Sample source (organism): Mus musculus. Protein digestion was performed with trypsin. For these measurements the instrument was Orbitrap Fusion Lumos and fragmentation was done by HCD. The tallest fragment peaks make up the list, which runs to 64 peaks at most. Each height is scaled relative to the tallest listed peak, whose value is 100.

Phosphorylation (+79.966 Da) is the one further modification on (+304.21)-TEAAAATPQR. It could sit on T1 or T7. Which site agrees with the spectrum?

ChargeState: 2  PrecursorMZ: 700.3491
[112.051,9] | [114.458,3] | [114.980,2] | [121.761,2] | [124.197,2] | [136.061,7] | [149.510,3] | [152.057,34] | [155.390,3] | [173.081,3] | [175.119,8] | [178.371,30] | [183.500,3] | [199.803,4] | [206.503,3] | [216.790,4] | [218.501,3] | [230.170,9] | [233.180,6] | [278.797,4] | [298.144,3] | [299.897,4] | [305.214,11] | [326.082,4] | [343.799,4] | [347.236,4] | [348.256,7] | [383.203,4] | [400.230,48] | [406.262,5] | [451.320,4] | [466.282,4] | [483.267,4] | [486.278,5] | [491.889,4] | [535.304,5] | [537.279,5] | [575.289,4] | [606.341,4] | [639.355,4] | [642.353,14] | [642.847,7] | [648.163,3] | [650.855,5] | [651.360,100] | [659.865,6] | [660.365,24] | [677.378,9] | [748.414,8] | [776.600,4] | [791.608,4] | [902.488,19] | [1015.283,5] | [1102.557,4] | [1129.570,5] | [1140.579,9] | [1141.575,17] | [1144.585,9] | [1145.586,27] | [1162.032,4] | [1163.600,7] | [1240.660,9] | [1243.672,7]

Agreement with b1 at 406.262, b4 at 677.378 and b5 at 748.414 is found for T7 but not for T1. Modification site T7, peptide (+304.21)-TEAAAAT(+79.97)PQR.

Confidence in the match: 99%
Peaks accounted for: 175.119 y1; 305.214 cleaved tag; 383.203 y3-17; 400.230 y3; 406.262 b1; 483.267 y4-98; 535.304 b2; 606.341 b3; 651.360 p-98^2+; 677.378 b4; 748.414 b5; 902.488 b7-98